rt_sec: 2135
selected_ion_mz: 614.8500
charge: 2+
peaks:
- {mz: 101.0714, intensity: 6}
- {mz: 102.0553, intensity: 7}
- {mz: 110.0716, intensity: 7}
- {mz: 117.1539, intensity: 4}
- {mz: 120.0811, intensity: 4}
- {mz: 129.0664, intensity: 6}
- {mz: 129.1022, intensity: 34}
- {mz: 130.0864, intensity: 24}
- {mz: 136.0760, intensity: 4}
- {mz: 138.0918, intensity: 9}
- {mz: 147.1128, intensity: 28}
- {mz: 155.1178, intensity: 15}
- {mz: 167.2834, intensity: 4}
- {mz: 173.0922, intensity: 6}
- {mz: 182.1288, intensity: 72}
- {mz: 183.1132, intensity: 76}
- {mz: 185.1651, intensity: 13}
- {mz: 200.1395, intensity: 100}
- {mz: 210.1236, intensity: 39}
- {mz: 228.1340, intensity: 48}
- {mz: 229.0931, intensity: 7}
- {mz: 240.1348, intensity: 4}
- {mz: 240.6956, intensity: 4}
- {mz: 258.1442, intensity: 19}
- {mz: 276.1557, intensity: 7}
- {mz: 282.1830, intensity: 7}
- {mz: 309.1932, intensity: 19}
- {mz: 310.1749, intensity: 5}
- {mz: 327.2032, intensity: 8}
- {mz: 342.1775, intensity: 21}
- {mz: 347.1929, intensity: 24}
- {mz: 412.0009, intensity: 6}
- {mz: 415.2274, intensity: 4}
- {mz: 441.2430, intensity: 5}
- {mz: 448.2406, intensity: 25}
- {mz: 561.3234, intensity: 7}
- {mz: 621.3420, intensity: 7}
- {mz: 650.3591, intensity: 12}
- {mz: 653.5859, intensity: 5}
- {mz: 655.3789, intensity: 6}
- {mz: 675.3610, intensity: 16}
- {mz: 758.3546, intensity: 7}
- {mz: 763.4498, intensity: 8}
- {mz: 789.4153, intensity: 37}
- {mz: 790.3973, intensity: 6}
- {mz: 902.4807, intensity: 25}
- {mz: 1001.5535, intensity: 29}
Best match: QVVLNNLTAEK
Confidence: 99%
Elemental formula: C53H93N15O18 | Backbone bonds with an ion: 9 of 10 | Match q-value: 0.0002 | Protein: Antigen p83/100 (TPE_2735, S5ZR96) | Neutral mass: 1227.685 Da
Explained peaks: a1 = 101.0714, imm(E) = 102.0553, y1-H2O = 129.1022, y1-NH3 = 130.0864, y1 = 147.1128, TA internal = 173.0922, a2 = 200.1395, b2-H2O = 210.1236, b2 = 228.1340, NN internal = 229.0931, y2-H2O = 258.1442, y2 = 276.1557, b3-H2O = 309.1932, b3-NH3 = 310.1749, b3 = 327.2032, LNN internal = 342.1775, y3 = 347.1929, VLNN internal = 441.2430, y4 = 448.2406, y5 = 561.3234, b6-H2O = 650.3591, y6 = 675.3610, b7-H2O = 763.4498, y7 = 789.4153, y9 = 1001.5535

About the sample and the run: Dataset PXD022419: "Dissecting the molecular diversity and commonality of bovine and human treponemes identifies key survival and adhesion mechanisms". Sample conditions: organism: Treponema pedis; material: cell pellet. Digestion of the proteins employed trypsin. Acquired on Q Exactive.